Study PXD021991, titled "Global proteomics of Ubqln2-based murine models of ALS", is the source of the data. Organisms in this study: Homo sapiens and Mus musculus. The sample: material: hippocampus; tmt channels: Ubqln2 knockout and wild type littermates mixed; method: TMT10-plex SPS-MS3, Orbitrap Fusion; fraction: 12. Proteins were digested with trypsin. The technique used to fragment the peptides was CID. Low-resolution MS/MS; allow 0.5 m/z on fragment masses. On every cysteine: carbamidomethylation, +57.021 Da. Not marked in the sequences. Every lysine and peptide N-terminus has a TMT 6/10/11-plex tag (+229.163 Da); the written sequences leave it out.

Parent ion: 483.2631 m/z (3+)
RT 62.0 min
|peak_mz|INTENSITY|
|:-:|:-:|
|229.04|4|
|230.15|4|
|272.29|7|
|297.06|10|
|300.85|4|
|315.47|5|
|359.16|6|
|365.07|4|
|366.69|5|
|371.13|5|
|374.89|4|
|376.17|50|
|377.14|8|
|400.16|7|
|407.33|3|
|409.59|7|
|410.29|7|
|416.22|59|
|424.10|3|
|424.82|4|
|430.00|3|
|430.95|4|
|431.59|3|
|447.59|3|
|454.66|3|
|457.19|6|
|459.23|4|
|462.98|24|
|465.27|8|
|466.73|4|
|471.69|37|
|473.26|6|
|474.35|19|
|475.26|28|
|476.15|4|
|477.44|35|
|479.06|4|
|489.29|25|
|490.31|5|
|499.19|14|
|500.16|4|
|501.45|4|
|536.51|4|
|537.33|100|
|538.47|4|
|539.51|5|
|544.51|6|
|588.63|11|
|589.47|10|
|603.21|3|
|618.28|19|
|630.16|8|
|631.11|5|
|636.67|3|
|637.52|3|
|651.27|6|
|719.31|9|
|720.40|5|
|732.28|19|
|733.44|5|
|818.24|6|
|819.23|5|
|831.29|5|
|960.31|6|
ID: TASTEVMQVPR (very likely, 95%)
Modified residues: only the fixed ones | Error: -2.0 ppm | Intensity explained: 21% | Bond coverage: 6 of 10 | Protein's organism: Mus musculus | Order taken from the database: T1-S3, T4-E5, P10-R11
Peak annotations:
| m/z | ion |
|---|---|
| 477.44 | p-H2O³⁺ |
| 475.26 | b7²⁺ |
| 489.29 | b3 |
| 499.19 | y4 |
| 588.63 | b9²⁺ |
| 719.31 | b5 |
| 630.16 | y5 |
| 371.13 | y3 |
| 490.31 | b3 isotope |
| 720.40 | b5 isotope |
| 500.16 | y4 isotope |